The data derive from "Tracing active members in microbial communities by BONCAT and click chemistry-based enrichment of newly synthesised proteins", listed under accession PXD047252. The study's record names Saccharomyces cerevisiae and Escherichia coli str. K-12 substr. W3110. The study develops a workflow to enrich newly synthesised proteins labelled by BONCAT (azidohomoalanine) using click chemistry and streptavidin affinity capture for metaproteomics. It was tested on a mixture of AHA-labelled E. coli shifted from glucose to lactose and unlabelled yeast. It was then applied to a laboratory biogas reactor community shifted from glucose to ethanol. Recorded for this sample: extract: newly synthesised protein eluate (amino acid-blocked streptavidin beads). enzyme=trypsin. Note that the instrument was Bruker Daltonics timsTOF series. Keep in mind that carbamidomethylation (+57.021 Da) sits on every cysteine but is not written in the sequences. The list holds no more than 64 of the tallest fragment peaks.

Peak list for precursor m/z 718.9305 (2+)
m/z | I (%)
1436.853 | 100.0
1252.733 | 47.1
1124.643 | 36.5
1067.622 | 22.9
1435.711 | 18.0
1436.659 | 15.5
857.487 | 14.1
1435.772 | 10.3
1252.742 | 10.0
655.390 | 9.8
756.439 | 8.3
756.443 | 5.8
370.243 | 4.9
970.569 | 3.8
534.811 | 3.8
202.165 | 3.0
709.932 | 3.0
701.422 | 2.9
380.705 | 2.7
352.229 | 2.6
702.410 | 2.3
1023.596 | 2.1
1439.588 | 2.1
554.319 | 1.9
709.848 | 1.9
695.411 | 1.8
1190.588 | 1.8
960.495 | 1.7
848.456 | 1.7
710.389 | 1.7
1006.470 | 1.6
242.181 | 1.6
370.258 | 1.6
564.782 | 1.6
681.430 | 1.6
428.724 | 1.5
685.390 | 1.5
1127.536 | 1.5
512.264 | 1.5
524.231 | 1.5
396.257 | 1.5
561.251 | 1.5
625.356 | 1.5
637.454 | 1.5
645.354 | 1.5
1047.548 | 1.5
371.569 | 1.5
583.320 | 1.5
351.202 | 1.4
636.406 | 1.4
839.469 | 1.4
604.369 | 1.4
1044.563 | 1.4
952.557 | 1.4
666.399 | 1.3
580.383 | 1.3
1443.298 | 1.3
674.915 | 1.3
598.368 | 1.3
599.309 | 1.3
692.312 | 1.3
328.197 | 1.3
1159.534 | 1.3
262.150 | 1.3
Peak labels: 655.39 = y7+; 328.20 = y7++; 756.44 = y8+ +T; 857.49 = y9+ +T; 970.57 = y10+ +L; 1067.62 = y11+ +P; 1124.64 = y12+ +G; 1252.73 = y13+ +K; 370.24 = b4+; 580.38 = b6+ +PL; 681.43 = b7+ +T; 839.47 = y9-H2O+; 952.56 = y10-H2O+; 709.93 = prec-H2O++; 1436.85 = prec+
Possible sequences:
  AIKGPLTTPVGGGIR	99%
Precursor mass error: -3.2 ppm; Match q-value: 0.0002; Protein: Isocitrate dehydrogenase [NADP] (icd, P08200); Protein positions: 98-112; Organism: Escherichia coli; Observed mass: 1435.846 Da; Residues whose order the peaks leave open: A1-I2, P9-R15